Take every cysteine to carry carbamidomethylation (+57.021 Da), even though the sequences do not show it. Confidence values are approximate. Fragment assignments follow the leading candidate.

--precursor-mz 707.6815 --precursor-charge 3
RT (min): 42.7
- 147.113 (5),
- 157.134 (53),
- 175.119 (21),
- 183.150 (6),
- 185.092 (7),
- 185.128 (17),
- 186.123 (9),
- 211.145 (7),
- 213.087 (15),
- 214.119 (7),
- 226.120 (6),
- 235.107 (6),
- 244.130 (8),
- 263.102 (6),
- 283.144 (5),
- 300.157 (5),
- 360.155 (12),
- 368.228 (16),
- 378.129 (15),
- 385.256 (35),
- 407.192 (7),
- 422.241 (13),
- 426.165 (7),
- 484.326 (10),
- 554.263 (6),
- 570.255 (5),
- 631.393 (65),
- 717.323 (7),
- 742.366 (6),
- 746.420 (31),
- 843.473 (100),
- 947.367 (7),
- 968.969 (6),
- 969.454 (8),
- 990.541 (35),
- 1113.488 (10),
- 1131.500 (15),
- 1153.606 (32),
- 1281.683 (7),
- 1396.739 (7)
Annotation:
mz,ion
175.119,y1+
385.256,y3+
484.326,y4+
631.393,y5+
746.420,y6+
843.473,y7+
422.241,y7++
990.541,y8+
1153.606,y9+
1396.739,y11+
968.969,y15++
185.128,b2+
300.157,b3+
1131.500,b9+
368.228,y3-NH3+
1113.488,b9-H2O+
157.134,a2+
183.150,internal-PL-CO
185.092,internal-PD-CO
211.145,internal-PL
213.087,internal-PD
235.107,internal-DF-CO
244.130,internal-DK
263.102,internal-DF
360.155,internal-FPD
378.129,internal-DDF
407.192,internal-YDK
426.165,internal-DFY
554.263,internal-FYDK
570.255,internal-YDKY
First choice: ALDDFYDKYFPDFVPLR
How sure: confident
Modifications: none
Chemical formula: C103H141N21O28
Monoisotopic mass: 2120.0255 Da
Intensity explained: 90%
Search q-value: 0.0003
Protein match: H(+)-transporting two-sector ATPase (M513_07106, A0A085NPL6)
Species: Trichuris suis
Order not fixed by the main ion series: A1-L2, D4-Y6, D7-K8, P15-L16

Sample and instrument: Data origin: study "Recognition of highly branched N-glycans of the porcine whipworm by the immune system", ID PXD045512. The sample was obtained from Trichuris suis. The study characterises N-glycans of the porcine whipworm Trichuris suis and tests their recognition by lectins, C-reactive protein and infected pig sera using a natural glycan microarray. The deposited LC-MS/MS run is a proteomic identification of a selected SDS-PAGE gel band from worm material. Proteolysis was carried out with trypsin. For these measurements the instrument was Q Exactive.